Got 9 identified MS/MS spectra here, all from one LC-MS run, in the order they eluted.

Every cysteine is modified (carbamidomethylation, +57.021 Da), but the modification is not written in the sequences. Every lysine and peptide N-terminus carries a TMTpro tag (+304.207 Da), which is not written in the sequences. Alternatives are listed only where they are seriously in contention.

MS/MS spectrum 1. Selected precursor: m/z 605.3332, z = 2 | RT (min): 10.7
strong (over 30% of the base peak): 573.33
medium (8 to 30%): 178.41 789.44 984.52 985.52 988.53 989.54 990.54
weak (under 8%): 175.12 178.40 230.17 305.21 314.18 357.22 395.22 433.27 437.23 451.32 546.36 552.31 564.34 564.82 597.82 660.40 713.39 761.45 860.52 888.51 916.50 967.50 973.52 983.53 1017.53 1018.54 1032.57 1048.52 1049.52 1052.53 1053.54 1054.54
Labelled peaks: 175.12 (y1 +R), 433.27 (b1 +Q), 546.36 (b2 +I), 660.40 (b3 +N), 789.44 (b4 +E), 888.51 (b5 +V), 357.22 (y3-CH4SO), 713.39 (y6-CH4SO), 1017.53 (b6-H2O), 761.45 (a4), 860.52 (a5), 573.33 (p-CH4SO++), 305.21 (whole tag), 1018.54 (b6-H2O M+1)
Likeliest peptide: QINEVM[Oxidation]R, probability 0.90
Backbone bonds with an ion: 6 of 6; Order not fixed by the main ion series: none

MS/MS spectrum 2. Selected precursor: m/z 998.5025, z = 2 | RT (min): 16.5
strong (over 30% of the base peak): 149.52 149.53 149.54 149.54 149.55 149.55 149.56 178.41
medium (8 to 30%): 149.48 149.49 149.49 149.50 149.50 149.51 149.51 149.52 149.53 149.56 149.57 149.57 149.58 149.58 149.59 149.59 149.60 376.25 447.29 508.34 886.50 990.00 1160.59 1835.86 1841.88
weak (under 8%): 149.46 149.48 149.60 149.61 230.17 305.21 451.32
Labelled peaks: 451.32 (y1 +K), 508.34 (y2 +G), 886.50 (y6), 376.25 (b1 +A), 447.29 (b2 +A), 990.00 (p-NH3++), 305.21 (whole tag)
Likeliest peptide: AATCEGSESSGFGK, probability 0.90
Backbone bonds with an ion: 5 of 13; Order not fixed by the main ion series: T3-E8, S9-F12

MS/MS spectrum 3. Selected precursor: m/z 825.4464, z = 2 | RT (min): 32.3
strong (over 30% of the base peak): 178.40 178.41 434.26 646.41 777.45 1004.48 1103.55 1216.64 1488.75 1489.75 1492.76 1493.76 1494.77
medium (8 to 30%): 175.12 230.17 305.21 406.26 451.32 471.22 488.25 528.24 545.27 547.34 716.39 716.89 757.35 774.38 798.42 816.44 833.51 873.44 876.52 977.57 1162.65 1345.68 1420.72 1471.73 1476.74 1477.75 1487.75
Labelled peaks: 175.12 (y1 +R), 488.25 (y4 +PSE), 545.27 (y5 +G), 774.38 (y7 +TQ), 873.44 (y8 +V), 1004.48 (y9 +M), 1103.55 (y10 +V), 1216.64 (y11 +I), 434.26 (b1 +E), 547.34 (b2 +I), 646.41 (b3 +V), 777.45 (b4 +M), 876.52 (b5 +V), 977.57 (b6 +T), 1162.65 (b8 +QG), 471.22 (y4-NH3), 528.24 (y5-NH3), 757.35 (y7-NH3), 406.26 (a1), 816.44 (p-H2O++), 305.21 (whole tag)
Likeliest peptide: EIVMVTQGPSER, probability 0.99
Backbone bonds with an ion: 9 of 11; Order not fixed by the main ion series: P9-E11

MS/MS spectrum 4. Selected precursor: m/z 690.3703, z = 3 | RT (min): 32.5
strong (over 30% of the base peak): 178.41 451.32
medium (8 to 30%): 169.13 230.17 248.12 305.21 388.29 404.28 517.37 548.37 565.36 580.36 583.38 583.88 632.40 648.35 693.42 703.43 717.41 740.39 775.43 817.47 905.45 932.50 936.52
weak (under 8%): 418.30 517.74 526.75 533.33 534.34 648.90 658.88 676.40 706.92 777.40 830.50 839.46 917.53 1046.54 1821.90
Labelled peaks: 451.32 (y1 +K), 580.36 (y2 +E), 740.39 (y3 +C), 839.46 (y4 +V), 936.52 (y5 +P), 404.28 (b1 +V), 517.37 (b2 +L), 632.40 (b3 +D), 703.43 (b4 +A), 817.47 (b5 +N), 932.50 (b6 +D), 1046.54 (b7 +N), 305.21 (whole tag)
Likeliest peptide: VLDANDNSPVCEK, probability 0.90
Backbone bonds with an ion: 12 of 12; Order not fixed by the main ion series: none

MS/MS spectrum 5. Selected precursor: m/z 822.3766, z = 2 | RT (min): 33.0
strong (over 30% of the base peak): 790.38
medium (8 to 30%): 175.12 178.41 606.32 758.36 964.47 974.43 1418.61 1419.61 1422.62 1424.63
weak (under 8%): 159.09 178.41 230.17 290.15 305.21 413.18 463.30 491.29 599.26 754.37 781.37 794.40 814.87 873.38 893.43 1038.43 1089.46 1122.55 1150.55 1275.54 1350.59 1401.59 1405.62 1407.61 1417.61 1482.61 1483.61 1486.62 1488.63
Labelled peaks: 175.12 (y1 +R), 290.15 (y2 +D), 1038.43 (y9), 491.29 (b1 +W), 606.32 (b2 +D), 893.43 (b5 +TDA), 964.47 (b6 +A), 1150.55 (b7 +W), 758.36 (y7-CH4SO), 873.38 (y8-CH4SO), 974.43 (y9-CH4SO), 1089.46 (y10-CH4SO), 463.30 (a1), 1122.55 (a7), 790.38 (p-CH4SO++), 159.09 (imm. W), 305.21 (whole tag)
Likeliest peptide: WDTDAAWGM[Oxidation]DR, probability 0.99
Backbone bonds with an ion: 7 of 10; Order not fixed by the main ion series: T3-A5, G8-M9

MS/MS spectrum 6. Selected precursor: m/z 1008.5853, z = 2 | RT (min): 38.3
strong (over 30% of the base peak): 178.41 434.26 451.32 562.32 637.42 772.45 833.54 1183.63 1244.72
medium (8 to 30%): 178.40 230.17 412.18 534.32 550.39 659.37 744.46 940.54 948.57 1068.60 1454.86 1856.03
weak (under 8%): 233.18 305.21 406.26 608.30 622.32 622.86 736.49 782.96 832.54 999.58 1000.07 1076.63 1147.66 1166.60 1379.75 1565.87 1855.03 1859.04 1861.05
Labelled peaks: 451.32 (y1 +K), 550.39 (y2 +V), 637.42 (y3 +S), 736.49 (y4 +V), 833.54 (y5 +P), 948.57 (y6 +D), 1076.63 (y7 +Q), 1147.66 (y8 +A), 1244.72 (y9 +P), 622.86 (y9++), 1454.86 (y11 +PL), 434.26 (b1 +E), 562.32 (b2 +Q), 659.37 (b3 +P), 772.45 (b4 +L), 940.54 (b6 +PA), 1068.60 (b7 +Q), 1183.63 (b8 +D), 1379.75 (b10 +PV), 782.96 (y12-H2O++), 1166.60 (b8-NH3), 406.26 (a1), 534.32 (a2), 744.46 (a4), 999.58 (p-H2O++), 1000.07 (p-NH3++), 412.18 (int. PAQD), 608.30 (int. PAQDPV), 622.32 (int. PLPAQD), 305.21 (whole tag)
Likeliest peptide: EQPLPAQDPVSVK, probability 0.99
Backbone bonds with an ion: 12 of 12; Order not fixed by the main ion series: none

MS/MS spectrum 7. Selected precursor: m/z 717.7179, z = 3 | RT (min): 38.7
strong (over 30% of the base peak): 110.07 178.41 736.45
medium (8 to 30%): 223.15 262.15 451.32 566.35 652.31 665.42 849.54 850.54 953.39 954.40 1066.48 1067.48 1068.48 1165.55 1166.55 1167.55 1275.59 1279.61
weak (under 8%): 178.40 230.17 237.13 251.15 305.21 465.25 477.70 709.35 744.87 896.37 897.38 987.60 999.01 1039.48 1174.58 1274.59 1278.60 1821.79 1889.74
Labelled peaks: 451.32 (y1 +K), 566.35 (y2 +D), 665.42 (y3 +V), 736.45 (y4 +A), 849.54 (y5 +I), 465.25 (b1 +C), 896.37 (b5), 953.39 (b6 +G), 1066.48 (b7 +I), 1165.55 (b8 +V), 110.07 (imm. H), 305.21 (whole tag), 954.40 (b6 M+1)
Likeliest peptide: CSDNDGIVHIAVDK, probability 0.99
Backbone bonds with an ion: 10 of 13; Order not fixed by the main ion series: S2-D5

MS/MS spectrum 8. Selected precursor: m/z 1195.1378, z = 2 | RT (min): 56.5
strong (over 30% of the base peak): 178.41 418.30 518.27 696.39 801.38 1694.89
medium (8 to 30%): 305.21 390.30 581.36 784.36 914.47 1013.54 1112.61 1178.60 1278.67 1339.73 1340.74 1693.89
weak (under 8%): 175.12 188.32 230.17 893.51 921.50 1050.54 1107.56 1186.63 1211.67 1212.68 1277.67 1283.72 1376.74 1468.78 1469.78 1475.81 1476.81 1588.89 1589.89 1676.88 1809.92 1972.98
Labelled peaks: 175.12 (y1 +R), 518.27 (y4 +SQQ), 801.38 (y7 +PAD), 914.47 (y8 +L), 1013.54 (y9 +V), 1112.61 (y10 +V), 1211.67 (y11 +V), 1339.73 (y13 +GA), 1468.78 (y14 +E), 1693.89 (y16 +PQ), 418.30 (b1 +I), 581.36 (b2 +Y), 696.39 (b3 +D), 921.50 (b5 +PQ), 1050.54 (b6 +E), 1107.56 (b7 +G), 1178.60 (b8 +A), 1277.67 (b9 +V), 1376.74 (b10 +V), 1475.81 (b11 +V), 1588.89 (b12 +L), 784.36 (y7-NH3), 390.30 (a1), 893.51 (a5), 1186.63 (p-NH3++), 305.21 (whole tag), 1212.68 (y11 M+1), 1278.67 (b9 M+1), 1340.74 (y13 M+1), 1476.81 (b11 M+1), 1589.89 (b12 M+1)
Likeliest peptide: IYDPQEGAVVVLPADSQQR, probability 0.99
Backbone bonds with an ion: 13 of 18; Order not fixed by the main ion series: P4-Q5, P13-D15, S16-Q18

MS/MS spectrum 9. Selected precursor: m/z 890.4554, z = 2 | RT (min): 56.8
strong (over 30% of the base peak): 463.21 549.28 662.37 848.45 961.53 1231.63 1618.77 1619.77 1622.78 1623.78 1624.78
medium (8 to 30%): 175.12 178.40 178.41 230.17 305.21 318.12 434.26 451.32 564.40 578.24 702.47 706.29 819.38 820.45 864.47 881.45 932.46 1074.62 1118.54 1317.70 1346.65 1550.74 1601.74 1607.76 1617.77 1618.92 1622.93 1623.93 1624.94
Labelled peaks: 175.12 (y1 +R), 463.21 (y3 +QC), 578.24 (y4 +D), 706.29 (y5 +Q), 819.38 (y6 +L), 932.46 (y7 +I), 1118.54 (y8 +W), 1231.63 (y9 +L), 1346.65 (y10 +D), 434.26 (b1 +E), 549.28 (b2 +D), 662.37 (b3 +L), 848.45 (b4 +W), 961.53 (b5 +I), 1074.62 (b6 +L), 1317.70 (b8 +QD), 318.12 (y2-NH3), 820.45 (a4), 881.45 (p-H2O++), 305.21 (whole tag)
Likeliest peptide: EDLWILQDQCR, probability 0.99
Backbone bonds with an ion: 9 of 10; Order not fixed by the main ion series: Q9-C10

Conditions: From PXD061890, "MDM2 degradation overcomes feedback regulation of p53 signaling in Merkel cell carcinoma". Material from Homo sapiens was analysed. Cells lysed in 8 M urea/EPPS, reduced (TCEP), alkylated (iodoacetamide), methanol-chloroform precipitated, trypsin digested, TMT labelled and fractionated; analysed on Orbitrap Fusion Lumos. Proteolytic enzyme: trypsin. Instrument = Orbitrap Fusion Lumos; fragmentation = HCD.